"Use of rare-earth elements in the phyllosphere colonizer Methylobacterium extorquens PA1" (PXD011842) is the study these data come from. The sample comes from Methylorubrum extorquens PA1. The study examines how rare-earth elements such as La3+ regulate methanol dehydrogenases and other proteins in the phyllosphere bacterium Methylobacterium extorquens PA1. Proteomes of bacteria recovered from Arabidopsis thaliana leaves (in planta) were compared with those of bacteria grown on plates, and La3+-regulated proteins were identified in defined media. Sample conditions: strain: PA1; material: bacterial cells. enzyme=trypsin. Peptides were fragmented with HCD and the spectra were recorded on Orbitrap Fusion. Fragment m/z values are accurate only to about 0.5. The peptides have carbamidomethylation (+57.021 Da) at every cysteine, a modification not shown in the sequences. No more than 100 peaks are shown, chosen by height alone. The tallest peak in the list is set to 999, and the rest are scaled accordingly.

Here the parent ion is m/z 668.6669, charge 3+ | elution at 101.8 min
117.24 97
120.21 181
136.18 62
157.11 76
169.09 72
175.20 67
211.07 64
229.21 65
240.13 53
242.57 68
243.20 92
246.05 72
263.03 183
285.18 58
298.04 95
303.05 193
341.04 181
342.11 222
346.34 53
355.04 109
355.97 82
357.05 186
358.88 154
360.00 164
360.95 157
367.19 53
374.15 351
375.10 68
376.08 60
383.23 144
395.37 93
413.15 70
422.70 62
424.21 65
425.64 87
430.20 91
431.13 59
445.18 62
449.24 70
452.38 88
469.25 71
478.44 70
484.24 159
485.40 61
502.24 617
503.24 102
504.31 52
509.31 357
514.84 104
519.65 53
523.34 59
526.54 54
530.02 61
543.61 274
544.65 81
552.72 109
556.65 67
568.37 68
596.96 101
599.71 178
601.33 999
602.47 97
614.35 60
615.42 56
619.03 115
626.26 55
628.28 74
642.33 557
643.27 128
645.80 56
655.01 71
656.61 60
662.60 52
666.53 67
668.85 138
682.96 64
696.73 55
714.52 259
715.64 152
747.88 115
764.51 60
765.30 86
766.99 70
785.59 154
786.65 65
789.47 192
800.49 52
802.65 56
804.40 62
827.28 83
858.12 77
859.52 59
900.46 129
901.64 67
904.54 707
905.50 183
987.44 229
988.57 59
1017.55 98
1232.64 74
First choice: CPVDAVFDLSDALVQAGAR
P(correct): 99%
Next best: n/a
Modifications: only the fixed ones
Molecular formula: C86H138N24O29S
Bonds covered: 14 of 18
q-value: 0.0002
Observed mass: 2002.979 Da
Order not shown by the fragments: C1-D4, A5-V6
Labelled peaks: 601.33 is y6, 904.54 is b8, 502.24 is y5, 642.33 is b6, 509.31 is b9^2+, 374.15 is y4, 714.52 is y7, 987.44 is y10, 303.05 is y3, 789.47 is b7, 905.50 is b8 iso1, 120.21 is immonium F, 484.24 is y5-H2O, 785.59 is y8, 715.64 is y7 iso1, 900.46 is y9, 643.27 is b6 iso1, 552.72 is b10^2+, 503.24 is y5 iso1, 1017.55 is b9, 602.47 is y6 iso1, 395.37 is b7^2+, 157.11 is y1-H2O, 246.05 is y2, 766.99 is y15^2+, 375.10 is y4 iso1, 175.20 is y1, 901.64 is y9 iso1, 786.65 is y8 iso1, 485.40 is y5-H2O iso1, 988.57 is y10 iso1, 285.18 is y3-H2O, 645.80 is b12^2+, 240.13 is b2-H2O